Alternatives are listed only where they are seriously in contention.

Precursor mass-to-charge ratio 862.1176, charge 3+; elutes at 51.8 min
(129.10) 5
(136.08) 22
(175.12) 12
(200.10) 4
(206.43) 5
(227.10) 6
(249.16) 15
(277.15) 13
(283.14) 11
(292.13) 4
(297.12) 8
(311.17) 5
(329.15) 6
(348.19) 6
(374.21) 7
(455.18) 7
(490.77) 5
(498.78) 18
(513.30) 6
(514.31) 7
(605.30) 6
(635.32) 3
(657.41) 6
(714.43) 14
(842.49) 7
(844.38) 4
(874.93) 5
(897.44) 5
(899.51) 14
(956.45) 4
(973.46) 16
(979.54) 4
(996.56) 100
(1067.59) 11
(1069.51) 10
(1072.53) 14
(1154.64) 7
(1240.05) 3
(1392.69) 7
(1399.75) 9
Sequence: YLAQEDGPVVIGSTSAPGQGGILAQR 0.99
PTMs: none
Chemical formula: C112H182N32O38
Error: +0.7 ppm
Intensity explained: 74%
Bonds covered: 14 of 25
Source protein: Translocon-associated protein subunit beta (SSR2, P43308)
Residues: 112-137
Organism: Homo sapiens
Neutral mass: 2583.331 Da
Fragment annotation:
- 136.08: immonium Y
- 175.12: y1
- 200.10: internal AQ
- 249.16: a2
- 277.15: b2
- 283.14: internal PGQ
- 329.15: internal AQE
- 348.19: b3
- 374.21: y3
- 498.78: y10^2
- 605.30: b5
- 657.41: y6
- 714.43: y7
- 842.49: y8
- 899.51: y9
- 973.46: b9
- 979.54: y10-NH3
- 996.56: y10
- 1067.59: y11
- 1072.53: b10
- 1154.64: y12

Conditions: Species of origin: Homo sapiens. Sample conditions: clinical group: histologically normal; time: adult; material: monocytes; extract: basic reversed-phase peptide fractionation; method: basic reversed-phase fractionation, LTQ Orbitrap Elite; fraction: 27. Peptide fragmentation: HCD.